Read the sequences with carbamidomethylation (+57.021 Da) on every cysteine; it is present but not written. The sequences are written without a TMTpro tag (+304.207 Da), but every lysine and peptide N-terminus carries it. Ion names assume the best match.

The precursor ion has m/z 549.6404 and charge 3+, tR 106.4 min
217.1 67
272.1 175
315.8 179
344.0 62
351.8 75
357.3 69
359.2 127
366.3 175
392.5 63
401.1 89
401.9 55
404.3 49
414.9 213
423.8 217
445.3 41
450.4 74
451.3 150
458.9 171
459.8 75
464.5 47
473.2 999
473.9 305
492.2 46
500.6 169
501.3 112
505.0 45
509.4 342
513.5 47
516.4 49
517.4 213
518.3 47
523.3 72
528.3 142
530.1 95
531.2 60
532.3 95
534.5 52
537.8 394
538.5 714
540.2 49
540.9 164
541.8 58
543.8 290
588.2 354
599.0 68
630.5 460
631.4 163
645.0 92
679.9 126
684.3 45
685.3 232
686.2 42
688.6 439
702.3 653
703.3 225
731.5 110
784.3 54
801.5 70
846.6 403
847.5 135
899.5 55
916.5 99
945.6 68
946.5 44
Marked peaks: 272.1 [y2], 359.2 [y3], 473.2 [y4], 588.2 [y5], 702.3 [y6], 351.8 [y6 2+], 801.5 [y7], 401.1 [y7 2+], 916.5 [y8], 458.9 [y8 2+], 509.4 [y9 2+], 404.3 [b1], 517.4 [b2], 630.5 [b3], 315.8 [b3 2+], 731.5 [b4], 366.3 [b4 2+], 846.6 [b5], 423.8 [b5 2+], 945.6 [b6], 645.0 [b9 2+], 688.6 [b10 2+], 684.3 [y6-H2O], 685.3 [y6-NH3], 784.3 [y7-NH3], 543.8 [precursor-H2O 3+], 518.3 [b2 M+1], 631.4 [b3 M+1], 686.2 [y6-NH3 M+1], 703.3 [y6 M+1], 847.5 [b5 M+1], 946.5 [b6 M+1]
Candidate: VLITDVNDNSPR
P(correct): 0.99
Mods: only the fixed ones | Molecular formula: C64[13C]7H120N18[15N]2O24 | Explained intensity: 64% | Cleavages seen: 10 of 11 | Source protein: Protocadherin-7 (PCDH7, O60245) | Organism: Homo sapiens | Order not fixed by the main ion series: P11-R12

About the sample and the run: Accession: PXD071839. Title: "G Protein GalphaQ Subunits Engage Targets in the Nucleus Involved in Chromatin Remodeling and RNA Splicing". Sampled organism(s): Homo sapiens. The sample: strain: HEK293A; material: cells; extract: streptavidin pulldown of biotinylated proteins; multiplexed conditions: Galphaq(Q209L)-TurboID, Galphaq(wild type)-TurboID, TurboID-CaaX control. Protease: trypsin. Acquired on Orbitrap Fusion with CID. Fragment masses are of low resolution, good to about 0.5 m/z.